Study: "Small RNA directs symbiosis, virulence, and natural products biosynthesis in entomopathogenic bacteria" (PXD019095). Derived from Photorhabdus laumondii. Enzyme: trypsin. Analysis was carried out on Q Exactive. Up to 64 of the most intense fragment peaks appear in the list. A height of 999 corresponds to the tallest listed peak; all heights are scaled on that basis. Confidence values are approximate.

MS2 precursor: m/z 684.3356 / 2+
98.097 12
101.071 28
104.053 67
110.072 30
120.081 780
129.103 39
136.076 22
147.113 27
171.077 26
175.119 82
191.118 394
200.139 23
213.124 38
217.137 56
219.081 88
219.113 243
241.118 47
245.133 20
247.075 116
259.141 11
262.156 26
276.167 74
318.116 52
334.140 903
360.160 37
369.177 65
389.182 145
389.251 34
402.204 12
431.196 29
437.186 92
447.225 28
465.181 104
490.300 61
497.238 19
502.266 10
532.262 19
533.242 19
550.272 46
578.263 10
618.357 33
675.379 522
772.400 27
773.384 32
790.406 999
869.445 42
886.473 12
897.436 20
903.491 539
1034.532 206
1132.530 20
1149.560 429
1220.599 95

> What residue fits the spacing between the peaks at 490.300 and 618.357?
The residue mass of glutamine (Q) is 128.059, which matches the gap of 128.057.

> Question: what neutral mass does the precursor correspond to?
(m/z − 1.00728) × 2 = 1366.657 Da.

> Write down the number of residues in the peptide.
12 residues long.

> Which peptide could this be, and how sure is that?
FADMIDGQTITR (99%)

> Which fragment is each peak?
175.119	y(1)
276.167	y(2)
389.251	y(3)
490.300	y(4)
618.357	y(5)
675.379	y(6)
790.406	y(7)
903.491	y(8)
1034.532	y(9)
1149.560	y(10)
1220.599	y(11)
219.113	b(2)
334.140	b(3)
465.181	b(4)
578.263	b(5)
259.141	y(2)-NH3
772.400	y(7)-H2O
773.384	y(7)-NH3
1132.530	y(10)-NH3
191.118	a(2)
437.186	a(4)
550.272	a(5)
217.137	internal MI-CO
219.081	internal DM-CO
245.133	internal MI
247.075	internal DM
318.116	internal ADM
360.160	internal DMI
431.196	internal ADMI
101.071	immonium Q
104.053	immonium M
120.081	immonium F